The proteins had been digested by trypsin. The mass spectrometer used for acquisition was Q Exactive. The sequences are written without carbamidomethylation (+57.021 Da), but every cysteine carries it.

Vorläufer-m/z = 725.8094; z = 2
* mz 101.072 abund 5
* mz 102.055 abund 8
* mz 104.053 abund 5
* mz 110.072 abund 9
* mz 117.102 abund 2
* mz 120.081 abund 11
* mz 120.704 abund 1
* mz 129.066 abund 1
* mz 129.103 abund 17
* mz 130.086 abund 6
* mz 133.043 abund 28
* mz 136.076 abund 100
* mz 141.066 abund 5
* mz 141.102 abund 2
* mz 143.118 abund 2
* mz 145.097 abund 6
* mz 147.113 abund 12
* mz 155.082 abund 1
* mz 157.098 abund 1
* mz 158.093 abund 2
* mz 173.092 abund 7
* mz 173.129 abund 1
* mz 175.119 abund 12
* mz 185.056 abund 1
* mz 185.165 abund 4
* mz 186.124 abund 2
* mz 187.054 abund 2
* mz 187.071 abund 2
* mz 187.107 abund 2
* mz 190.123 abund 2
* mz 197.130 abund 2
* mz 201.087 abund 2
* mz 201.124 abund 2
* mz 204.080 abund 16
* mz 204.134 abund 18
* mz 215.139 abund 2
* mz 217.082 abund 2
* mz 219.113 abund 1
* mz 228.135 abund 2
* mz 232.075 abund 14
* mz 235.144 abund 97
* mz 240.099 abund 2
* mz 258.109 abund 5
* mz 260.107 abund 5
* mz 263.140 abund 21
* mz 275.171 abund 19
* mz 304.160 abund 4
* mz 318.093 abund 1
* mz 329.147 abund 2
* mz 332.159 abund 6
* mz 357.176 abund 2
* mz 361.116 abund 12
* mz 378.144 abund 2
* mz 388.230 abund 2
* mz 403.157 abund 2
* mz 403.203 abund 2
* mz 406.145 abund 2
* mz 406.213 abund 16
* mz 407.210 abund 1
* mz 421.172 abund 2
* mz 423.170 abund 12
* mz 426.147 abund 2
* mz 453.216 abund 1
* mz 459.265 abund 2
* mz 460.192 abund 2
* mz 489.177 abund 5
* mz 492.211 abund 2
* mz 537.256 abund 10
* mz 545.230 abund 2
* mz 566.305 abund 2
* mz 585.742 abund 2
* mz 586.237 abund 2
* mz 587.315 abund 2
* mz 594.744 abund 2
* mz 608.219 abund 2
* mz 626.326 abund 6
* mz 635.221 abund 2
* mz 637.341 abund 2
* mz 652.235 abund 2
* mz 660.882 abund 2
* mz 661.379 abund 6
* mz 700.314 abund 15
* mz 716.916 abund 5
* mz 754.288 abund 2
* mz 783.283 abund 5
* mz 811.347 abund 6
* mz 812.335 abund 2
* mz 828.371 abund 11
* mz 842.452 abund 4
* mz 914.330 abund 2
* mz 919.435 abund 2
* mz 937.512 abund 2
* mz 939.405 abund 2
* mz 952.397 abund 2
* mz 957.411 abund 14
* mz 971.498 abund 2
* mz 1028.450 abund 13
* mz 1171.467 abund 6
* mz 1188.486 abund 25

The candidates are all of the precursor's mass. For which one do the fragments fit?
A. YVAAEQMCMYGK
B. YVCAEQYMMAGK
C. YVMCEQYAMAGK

Choice B, YVCAEQYMMAGK. Counting the matched b and y ions gives 5 for A, 13 for B and 7 for C.

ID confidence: 99%
Marked peaks: 101.072 = imm(Q), 102.055 = imm(E), 104.053 = imm(M), 129.066 = int AG, 129.103 = y1-H2O, 130.086 = y1-NH3, 133.043 = imm(C(cam)), 136.076 = imm(Y), 147.113 = y1, 173.092 = int AE-CO, 186.124 = y2-H2O, 187.107 = y2-NH3, 201.087 = int AE, 204.080 = int CA-CO, 204.134 = y2, 232.075 = int CA, 235.144 = a2, 240.099 = int EQ-H2O, 258.109 = int EQ, 260.107 = int VC, 263.140 = b2, 275.171 = y3, 329.147 = int AEQ, 361.116 = int CAE, 406.213 = y4, 421.172 = int EQY, 423.170 = b3, 489.177 = int CAEQ, 492.211 = int AEQY, 537.256 = y5, 585.742 = y10-H2O++, 586.237 = y10-NH3++, 594.744 = y10++, 700.314 = y6, 811.347 = y7-NH3, 828.371 = y7, 939.405 = y8-H2O, 957.411 = y8, 1028.450 = y9, 1171.467 = y10-NH3, 1188.486 = y10